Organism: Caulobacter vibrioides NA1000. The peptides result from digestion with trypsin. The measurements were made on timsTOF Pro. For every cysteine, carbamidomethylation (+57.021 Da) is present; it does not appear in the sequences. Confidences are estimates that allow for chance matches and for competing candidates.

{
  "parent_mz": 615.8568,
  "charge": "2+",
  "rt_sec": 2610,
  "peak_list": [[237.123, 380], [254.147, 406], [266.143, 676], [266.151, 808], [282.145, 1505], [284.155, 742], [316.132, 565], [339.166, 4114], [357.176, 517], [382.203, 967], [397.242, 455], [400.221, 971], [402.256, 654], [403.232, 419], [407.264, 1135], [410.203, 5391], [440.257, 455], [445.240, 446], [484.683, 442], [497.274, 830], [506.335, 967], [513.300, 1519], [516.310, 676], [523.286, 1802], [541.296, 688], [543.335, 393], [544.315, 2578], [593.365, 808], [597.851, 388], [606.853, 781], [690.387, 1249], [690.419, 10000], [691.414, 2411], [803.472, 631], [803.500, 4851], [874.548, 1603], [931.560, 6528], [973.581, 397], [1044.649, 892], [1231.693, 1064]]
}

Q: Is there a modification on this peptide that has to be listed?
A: None.

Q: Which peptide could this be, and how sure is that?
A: EGLGALPSVFLK (very high, 99%)

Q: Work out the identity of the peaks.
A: 282.145 = b3-18, 339.166 = b4-18, 357.176 = b4, 397.242 = internal-LPSV, 402.256 = y7(2+), 407.264 = y3, 410.203 = b5-18, 506.335 = y4, 513.300 = a6, 523.286 = b6-18, 541.296 = b6, 544.315 = internal-PSVFL, 593.365 = y5, 606.853 = precursor-18(2+), 690.419 = y6, 803.500 = y7, 874.548 = y8, 931.560 = y9, 1044.649 = y10